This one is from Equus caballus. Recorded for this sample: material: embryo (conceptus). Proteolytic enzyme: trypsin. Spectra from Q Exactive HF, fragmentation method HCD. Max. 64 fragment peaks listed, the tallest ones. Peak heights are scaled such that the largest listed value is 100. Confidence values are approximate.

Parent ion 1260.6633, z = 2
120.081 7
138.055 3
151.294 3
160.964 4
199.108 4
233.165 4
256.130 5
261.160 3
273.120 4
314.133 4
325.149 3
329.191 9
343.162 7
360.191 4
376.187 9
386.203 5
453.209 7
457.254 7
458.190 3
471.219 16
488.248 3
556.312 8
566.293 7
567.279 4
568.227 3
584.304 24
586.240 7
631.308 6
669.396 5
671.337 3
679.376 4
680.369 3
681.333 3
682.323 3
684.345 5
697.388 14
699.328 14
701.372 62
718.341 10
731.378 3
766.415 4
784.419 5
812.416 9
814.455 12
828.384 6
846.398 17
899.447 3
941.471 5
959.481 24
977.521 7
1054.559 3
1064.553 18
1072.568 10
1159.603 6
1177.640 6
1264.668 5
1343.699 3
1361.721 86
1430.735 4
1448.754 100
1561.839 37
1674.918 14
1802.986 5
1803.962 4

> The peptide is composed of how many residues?
A total of 24 residues.

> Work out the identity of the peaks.
- y3, 329.191
- y5, 457.254
- y7, 701.372
- y8, 814.455
- y9, 977.521
- y10, 1064.553
- y11, 1177.640
- y12, 1264.668
- y13, 1361.721
- y14, 1448.754
- y15, 1561.839
- y16, 1674.918
- y17, 1802.986
- b2, 261.160
- b3, 376.187
- b6, 631.308
- b7, 718.341
- b8, 846.398
- b9, 959.481
- b10, 1072.568
- b11, 1159.603
- y7-17, 684.345
- y14-18, 1430.735
- b8-18, 828.384
- b9-18, 941.471
- b10-18, 1054.559
- a2, 233.165
- int(PT), 199.108
- int(PTG), 256.130
- int(GSQ), 273.120
- int(DPT), 314.133
- int(PTGS), 343.162
- int(GSQL), 386.203
- int(PTGSQ), 471.219
- int(PTGSQL), 584.304
- Imm-F, 120.081

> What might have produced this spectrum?
FLDPTGSQLISPSLSYLPFGAGPR, 99%

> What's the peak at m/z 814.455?
The peak at m/z 814.455 is the ion y8, which here means the last 8 residues (LPFGAGPR), charge 1+.